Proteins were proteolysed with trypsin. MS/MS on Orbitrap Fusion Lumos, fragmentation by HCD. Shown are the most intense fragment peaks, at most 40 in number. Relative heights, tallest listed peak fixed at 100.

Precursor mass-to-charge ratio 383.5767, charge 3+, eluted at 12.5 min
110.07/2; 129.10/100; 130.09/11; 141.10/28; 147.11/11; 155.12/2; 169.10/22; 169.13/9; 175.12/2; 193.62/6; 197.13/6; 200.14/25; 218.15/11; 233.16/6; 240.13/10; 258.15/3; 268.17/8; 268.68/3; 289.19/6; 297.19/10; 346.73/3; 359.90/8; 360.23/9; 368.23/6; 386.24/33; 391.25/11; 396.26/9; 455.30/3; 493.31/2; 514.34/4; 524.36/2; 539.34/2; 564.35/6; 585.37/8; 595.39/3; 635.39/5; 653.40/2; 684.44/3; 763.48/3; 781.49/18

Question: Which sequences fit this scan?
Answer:
1. APAKPVAKPAAK, probability 0.99

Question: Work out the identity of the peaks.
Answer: 129.10 is y1-H2O; 130.09 is y1-NH3; 141.10 is a2; 147.11 is y1; 169.10 is b2; 169.13 is internal-PV-CO; 193.62 is y4^2; 197.13 is internal-PV; 200.14 is y2-H2O; 218.15 is y2; 240.13 is b3; 268.17 is internal-PVA; 289.19 is y3; 297.19 is internal-PAK; 359.90 is y11^3; 360.23 is y11^3 13C; 368.23 is b4; 386.24 is y4; 391.25 is y8^2; 396.26 is internal-AKPV; 455.30 is y9^2; 493.31 is internal-PAKPV; 514.34 is y5; 539.34 is y11^2; 564.35 is b6; 585.37 is y6; 635.39 is b7; 684.44 is y7; 763.48 is b8; 781.49 is y8